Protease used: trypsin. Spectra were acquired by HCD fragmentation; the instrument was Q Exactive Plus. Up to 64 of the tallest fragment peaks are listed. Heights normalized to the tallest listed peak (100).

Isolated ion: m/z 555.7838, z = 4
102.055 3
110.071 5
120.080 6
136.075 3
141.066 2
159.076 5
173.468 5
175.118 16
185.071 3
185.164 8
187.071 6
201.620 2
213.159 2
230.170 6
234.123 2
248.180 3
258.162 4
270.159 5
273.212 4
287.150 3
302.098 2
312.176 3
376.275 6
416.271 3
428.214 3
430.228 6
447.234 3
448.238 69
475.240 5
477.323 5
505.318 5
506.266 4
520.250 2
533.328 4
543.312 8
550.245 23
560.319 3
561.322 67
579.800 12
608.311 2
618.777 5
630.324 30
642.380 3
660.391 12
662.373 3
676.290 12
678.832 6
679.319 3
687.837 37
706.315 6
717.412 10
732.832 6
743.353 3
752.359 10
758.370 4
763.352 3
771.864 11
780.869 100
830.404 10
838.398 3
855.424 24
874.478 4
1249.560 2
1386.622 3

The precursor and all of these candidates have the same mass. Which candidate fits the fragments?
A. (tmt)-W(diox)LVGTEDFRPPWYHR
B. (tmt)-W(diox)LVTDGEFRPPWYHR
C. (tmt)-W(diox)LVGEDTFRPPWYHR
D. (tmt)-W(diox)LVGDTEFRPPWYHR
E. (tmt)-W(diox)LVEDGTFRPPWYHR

C, which is (tmt)-W(diox)LVGEDTFRPPWYHR. Series b and y, matched ions: 15 for A, 13 for B, 17 for C, 15 for D and 14 for E.

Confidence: 90%
Annotation: {"y1": 175.118, "y2": 312.176, "y3": 475.240, "y5": 758.370, "y6": 855.424, "y6^2": 428.214, "y7^2": 506.266, "y8^2": 579.800, "y9^2": 630.324, "y10^2": 687.837, "y11^2": 752.359, "y12^2": 780.869, "y13^2": 830.404, "b1": 448.238, "b2": 561.322, "b3": 660.391, "b4": 717.412, "y6-17": 838.398, "y10-18^2": 678.832, "y10-17^2": 679.319, "y11-18^2": 743.353, "y12-18^2": 771.864, "b2-18": 543.312, "b3-18": 642.380, "a2": 533.328, "int. GE-28": 159.076, "int. LV-28": 185.164, "int. GE": 187.071, "int. LV": 213.159, "int. GED": 302.098, "int. DTFR": 520.250, "Imm-E": 102.055, "Imm-H": 110.071, "Imm-F": 120.080, "Imm-Y": 136.075, "whole tag": 230.170}